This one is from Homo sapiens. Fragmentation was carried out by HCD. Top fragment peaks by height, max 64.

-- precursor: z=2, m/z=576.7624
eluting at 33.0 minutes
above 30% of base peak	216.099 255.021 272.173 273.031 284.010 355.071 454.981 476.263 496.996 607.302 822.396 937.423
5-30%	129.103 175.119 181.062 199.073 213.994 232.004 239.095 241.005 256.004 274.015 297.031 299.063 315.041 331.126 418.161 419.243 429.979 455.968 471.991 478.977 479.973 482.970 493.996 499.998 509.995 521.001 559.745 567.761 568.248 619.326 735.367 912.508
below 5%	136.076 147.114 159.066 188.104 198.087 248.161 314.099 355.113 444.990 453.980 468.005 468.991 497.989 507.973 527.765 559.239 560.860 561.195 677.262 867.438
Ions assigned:
* 937.423 = y8
* 216.099 = b2
* 272.173 = y2
* 476.263 = y4
* 607.302 = y5
* 822.396 = y7
* 331.126 = b3
* 735.367 = y6
* 568.248 = parent-NH3++
* 567.761 = parent-H2O++
* 199.073 = b2-NH3
* 419.243 = y3
* 175.119 = y1
* 418.161 = b4
* 188.104 = a2
* 314.099 = b3-NH3
* 677.262 = b6
* 198.087 = b2-H2O
Candidate sequences: {"SQDSQMGFPR": 0.99}
PTMs: none | Calculated monoisotopic mass: 1151.5030 Da | Share of listed intensity explained: 38% | Organism: Homo sapiens | Measured neutral mass: 1151.510 Da | Residues whose order the peaks leave open: S1-Q2